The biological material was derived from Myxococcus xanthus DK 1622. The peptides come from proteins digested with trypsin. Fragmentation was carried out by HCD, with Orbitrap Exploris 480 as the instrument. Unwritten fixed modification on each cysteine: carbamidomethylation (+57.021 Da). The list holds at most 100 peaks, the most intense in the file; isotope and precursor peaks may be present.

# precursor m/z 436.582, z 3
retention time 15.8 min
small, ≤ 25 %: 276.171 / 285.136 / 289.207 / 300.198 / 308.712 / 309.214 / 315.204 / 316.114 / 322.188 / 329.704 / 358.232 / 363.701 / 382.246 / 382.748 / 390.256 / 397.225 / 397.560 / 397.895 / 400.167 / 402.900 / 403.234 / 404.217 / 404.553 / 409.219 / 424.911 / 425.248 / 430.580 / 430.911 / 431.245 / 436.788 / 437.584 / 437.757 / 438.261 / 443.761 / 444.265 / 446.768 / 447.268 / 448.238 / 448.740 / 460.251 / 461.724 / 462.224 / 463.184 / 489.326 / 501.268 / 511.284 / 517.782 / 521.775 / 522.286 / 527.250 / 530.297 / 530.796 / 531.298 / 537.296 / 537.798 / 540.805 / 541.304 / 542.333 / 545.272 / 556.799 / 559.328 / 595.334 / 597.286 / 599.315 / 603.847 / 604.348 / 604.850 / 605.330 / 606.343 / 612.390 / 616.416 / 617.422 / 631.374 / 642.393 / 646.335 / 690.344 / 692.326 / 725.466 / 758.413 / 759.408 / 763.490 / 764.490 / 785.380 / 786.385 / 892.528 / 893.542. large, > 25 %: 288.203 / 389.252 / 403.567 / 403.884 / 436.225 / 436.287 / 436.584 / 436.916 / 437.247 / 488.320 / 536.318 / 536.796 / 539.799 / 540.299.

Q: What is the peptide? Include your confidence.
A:
#1 TKGEEFKVTIR (secure)

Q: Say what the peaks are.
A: y2 +IR (288.203), y3 +T (389.252), y4 +V (488.320), y5 +K (616.416), y5++ (308.712), y6 +F (763.490), y6++ (382.246), y7 +E (892.528), y7++ (446.768), y8++ +E (511.284), y9++ +G (539.799), y10++ +K (603.847), y10+++ (402.900), b6 (692.326), b8++ +KV (460.251), y5-NH3++ (300.198), y9-H2O++ (530.796), y10-NH3++ (595.334), b5-H2O (527.250), prec-H2O+++ (430.580), prec-NH3+++ (430.911), prec+++ (436.584), int. FK (276.171), int. GEE (316.114), int. GEEF (463.184), y2 13C (289.207), y5++ 13C (309.214), y6++ 13C (382.748), y3 13C (390.256), y10+++ 13C (403.234), prec-NH3+++ 13C (431.245), prec+++ 13C (436.916), prec+++ 13C2 (437.247), prec+++ 13C3 (437.584), y7++ 13C (447.268), y4 13C (489.326), y9++ 13C (540.299), y9++ 13C2 (540.805), y9++ 13C3 (541.304), y10++ 13C (604.348), y10++ 13C2 (604.850), y5 13C (617.422), y6 13C (764.490)